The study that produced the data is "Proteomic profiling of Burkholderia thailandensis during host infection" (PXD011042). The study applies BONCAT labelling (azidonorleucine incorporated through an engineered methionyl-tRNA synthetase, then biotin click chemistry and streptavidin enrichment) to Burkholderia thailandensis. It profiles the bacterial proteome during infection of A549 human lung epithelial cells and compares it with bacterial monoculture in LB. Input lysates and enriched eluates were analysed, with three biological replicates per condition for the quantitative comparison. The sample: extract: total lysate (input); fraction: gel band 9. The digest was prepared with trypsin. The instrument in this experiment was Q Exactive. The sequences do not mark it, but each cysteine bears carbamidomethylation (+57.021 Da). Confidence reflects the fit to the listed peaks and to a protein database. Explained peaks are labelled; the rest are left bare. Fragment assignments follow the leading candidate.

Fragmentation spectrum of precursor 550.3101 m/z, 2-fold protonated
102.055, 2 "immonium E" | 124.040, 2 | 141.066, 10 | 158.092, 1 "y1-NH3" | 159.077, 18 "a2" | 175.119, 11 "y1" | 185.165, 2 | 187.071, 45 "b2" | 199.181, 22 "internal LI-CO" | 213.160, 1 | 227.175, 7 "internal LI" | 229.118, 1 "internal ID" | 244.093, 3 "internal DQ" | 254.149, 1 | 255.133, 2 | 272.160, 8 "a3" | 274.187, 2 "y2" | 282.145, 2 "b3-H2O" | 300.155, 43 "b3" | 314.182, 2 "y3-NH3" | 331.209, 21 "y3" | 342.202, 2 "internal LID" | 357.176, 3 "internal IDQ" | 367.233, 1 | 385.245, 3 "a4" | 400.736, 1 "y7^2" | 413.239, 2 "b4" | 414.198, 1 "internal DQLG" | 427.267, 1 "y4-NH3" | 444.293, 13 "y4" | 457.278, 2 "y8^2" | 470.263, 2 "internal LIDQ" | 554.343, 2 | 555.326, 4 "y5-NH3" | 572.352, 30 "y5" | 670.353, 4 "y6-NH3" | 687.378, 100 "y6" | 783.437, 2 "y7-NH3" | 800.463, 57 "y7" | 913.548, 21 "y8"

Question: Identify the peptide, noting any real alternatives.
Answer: GELIDQLGVR
Estimated probability: 99%